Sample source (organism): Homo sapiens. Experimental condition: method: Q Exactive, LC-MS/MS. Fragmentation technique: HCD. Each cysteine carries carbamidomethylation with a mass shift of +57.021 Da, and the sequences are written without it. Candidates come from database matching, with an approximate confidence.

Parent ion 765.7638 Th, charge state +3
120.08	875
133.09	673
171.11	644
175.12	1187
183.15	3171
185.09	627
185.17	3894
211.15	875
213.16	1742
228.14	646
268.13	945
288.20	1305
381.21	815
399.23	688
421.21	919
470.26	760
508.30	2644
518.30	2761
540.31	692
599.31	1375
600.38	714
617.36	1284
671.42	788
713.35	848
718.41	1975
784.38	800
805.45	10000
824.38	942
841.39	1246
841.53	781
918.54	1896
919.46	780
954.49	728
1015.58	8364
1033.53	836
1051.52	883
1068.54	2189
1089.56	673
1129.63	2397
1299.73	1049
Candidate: VIPSTLAENAGLNPISTVTELR
Assignment confidence: 99%
Modifications: none; Molecular formula: C100H171N27O34; Theoretical neutral mass: 2294.2482 Da; Precursor error: +9.3 ppm; Matched intensity: 73%; Bonds covered: 11 of 21; From protein: T-complex protein 1 subunit delta (CCT4, P50991); Taxon: Homo sapiens; Residues whose order the peaks leave open: V1-I2, P3-A10, G11-L12, T19-E20
Assignments:
805.45	y7
1015.58	y9
185.17	a2
183.15	int(IP-CO)
518.30	y4
508.30	y9(2+)
1129.63	y10
718.41	y6
918.54	y8
213.16	b2
599.31	int(PSTLAE)
288.20	y2
617.36	y5
175.12	y1
1299.73	y12
211.15	int(IP)
399.23	int(IPST)
228.14	int(LN)
171.11	int(GL)
185.09	int(PS)